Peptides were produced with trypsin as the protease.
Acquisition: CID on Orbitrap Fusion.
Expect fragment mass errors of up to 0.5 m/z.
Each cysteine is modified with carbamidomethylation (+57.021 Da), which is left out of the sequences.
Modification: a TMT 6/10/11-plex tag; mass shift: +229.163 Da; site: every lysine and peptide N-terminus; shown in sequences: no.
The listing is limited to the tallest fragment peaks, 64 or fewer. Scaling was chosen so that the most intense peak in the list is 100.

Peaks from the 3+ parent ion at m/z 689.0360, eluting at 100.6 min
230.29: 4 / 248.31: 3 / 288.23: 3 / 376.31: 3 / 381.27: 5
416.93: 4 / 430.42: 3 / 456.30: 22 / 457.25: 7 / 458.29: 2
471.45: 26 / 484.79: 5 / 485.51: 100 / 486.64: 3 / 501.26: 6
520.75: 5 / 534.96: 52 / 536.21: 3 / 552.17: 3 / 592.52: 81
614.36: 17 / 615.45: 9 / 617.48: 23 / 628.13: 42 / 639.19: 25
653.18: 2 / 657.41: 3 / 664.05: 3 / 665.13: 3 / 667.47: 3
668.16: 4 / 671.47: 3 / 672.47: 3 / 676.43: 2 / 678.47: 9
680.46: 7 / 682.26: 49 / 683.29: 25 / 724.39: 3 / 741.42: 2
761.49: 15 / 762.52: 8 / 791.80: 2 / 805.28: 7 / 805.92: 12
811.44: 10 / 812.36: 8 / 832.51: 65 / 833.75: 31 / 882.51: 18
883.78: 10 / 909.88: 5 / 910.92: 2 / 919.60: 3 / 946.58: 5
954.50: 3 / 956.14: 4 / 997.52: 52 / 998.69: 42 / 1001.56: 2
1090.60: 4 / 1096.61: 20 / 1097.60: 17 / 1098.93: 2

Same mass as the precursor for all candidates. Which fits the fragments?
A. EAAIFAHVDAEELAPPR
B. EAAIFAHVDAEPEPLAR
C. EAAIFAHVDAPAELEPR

Option: B; peptide: EAAIFAHVDAEPEPLAR.

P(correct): 0.99
Assigned peaks: [(456.30, "y4"), (457.25, "y4 13C"), (485.51, "b7 2+"), (501.26, "b3"), (534.96, "b8 2+"), (592.52, "b9 2+"), (614.36, "b4"), (615.45, "b4 13C"), (617.48, "y11 2+"), (628.13, "b10 2+"), (682.26, "y6"), (683.29, "y6 13C"), (761.49, "b5"), (762.52, "b5 13C"), (811.44, "y7"), (832.51, "b6"), (882.51, "y8"), (997.52, "y9"), (998.69, "y9 13C"), (1096.61, "y10"), (1097.60, "y10 13C")]